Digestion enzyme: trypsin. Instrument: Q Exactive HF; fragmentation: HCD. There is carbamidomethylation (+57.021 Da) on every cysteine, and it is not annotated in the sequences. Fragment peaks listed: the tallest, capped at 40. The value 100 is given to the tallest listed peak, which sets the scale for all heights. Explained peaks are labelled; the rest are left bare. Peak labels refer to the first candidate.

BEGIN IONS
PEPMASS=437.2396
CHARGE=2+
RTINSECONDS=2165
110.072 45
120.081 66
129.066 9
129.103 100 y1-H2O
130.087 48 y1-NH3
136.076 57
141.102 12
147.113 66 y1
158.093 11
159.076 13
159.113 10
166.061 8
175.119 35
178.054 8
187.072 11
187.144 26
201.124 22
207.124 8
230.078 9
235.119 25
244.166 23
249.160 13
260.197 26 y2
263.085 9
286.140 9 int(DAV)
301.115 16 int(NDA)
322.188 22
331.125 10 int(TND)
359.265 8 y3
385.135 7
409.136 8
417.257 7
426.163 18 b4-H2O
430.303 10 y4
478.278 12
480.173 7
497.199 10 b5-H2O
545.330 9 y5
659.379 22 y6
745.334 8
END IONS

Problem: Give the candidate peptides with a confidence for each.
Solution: (ac)-ATNDAVLK
Probability correct: 99%

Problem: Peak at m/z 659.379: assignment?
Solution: That peak, m/z 659.379, is y6: the last 6 residues (NDAVLK), charge 1+.

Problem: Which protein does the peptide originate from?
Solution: Aminoacyl tRNA synthase complex-interacting multifunctional protein 1 (Aimp1, P31230), residues 2 to 9.

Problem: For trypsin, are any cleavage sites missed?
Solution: It has none.